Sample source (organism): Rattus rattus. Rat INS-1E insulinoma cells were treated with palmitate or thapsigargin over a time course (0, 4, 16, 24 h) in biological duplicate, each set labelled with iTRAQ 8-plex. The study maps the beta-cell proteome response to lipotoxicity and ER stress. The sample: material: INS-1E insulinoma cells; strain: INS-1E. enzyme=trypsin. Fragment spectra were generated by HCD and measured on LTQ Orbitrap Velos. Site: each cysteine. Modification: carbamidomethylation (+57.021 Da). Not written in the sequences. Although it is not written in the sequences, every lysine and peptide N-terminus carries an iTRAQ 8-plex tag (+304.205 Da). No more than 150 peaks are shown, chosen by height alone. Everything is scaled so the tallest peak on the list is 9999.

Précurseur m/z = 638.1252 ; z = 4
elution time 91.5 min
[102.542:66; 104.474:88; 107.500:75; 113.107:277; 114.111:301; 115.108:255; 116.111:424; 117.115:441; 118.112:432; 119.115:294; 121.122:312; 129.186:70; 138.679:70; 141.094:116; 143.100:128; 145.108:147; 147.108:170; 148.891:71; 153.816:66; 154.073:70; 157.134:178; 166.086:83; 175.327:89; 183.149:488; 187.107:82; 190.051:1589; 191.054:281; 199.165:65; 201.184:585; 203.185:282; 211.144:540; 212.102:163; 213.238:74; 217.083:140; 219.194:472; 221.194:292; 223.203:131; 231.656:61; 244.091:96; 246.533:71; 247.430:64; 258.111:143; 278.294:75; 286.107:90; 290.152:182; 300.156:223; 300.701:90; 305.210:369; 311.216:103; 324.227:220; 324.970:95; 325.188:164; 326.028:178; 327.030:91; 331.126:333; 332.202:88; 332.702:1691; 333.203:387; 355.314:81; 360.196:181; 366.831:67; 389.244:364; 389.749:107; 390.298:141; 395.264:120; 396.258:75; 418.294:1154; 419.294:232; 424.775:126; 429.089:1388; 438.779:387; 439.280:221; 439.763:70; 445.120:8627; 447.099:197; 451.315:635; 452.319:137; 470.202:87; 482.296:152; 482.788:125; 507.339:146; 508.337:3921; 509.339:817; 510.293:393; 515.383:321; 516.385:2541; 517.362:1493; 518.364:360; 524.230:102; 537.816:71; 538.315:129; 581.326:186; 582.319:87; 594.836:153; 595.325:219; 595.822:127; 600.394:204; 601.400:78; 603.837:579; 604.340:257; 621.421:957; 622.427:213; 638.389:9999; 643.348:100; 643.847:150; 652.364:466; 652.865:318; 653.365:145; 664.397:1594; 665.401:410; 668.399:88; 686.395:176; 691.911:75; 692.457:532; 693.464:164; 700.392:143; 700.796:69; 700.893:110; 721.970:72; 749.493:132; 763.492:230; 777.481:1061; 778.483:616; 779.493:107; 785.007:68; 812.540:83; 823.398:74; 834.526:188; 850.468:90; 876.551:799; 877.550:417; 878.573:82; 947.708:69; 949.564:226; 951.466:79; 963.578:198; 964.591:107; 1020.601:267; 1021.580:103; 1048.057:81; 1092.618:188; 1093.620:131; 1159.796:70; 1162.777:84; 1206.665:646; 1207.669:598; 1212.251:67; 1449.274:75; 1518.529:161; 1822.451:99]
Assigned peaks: 113.107 -> reporter; 114.111 -> reporter; 115.108 -> reporter; 116.111 -> reporter; 117.115 -> reporter; 118.112 -> reporter; 119.115 -> reporter; 121.122 -> reporter; 258.111 -> internal-ADA; 300.156 -> internal-LAD; 305.210 -> tag ion; 311.216 -> y3^2; 324.227 -> internal-PLL; 325.188 -> internal-NPL; 331.126 -> internal-SEN; 360.196 -> internal-VM(+15.99)L; 390.298 -> a1; 395.264 -> internal-PLLA; 418.294 -> b1; 419.294 -> b1+i; 451.315 -> y1; 452.319 -> y1+i; 508.337 -> y2; 509.339 -> y2+i; 510.293 -> internal-PLLAD; 517.362 -> b2; 518.364 -> b2+i; 581.326 -> internal-PLLADA; 600.394 -> b3-CH4SO; 601.400 -> b3-CH4SO+i; 621.421 -> y3; 622.427 -> y3+i; 664.397 -> b3; 665.401 -> b3+i; 692.457 -> y4; 693.464 -> y4+i; 749.493 -> a4; 763.492 -> y5; 777.481 -> b4; 778.483 -> b4+i; 779.493 -> b4+2i; 812.540 -> b5-CH4SO; 834.526 -> y6; 876.551 -> b5; 877.550 -> b5+i; 949.564 -> y7; 963.578 -> b6; 964.591 -> b6+i; 1020.601 -> y8; 1092.618 -> b7; 1093.620 -> b7+i; 1206.665 -> b8; 1207.669 -> b8+i
Leading candidate: IVM(+15.99)LVSENPLLADAAALGK
Match confidence: confident, 99%
Modified residues: oxidation on M3
Molecular formula: C100[13C]14H197N27[15N]2O33S
Mass error: -1.7 ppm
Share of listed intensity explained: 38%
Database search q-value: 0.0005
Protein: Ankyrin repeat and MYND domain containing 2 (Ankmy2, A0ABK0LW01)
Residues: 242-260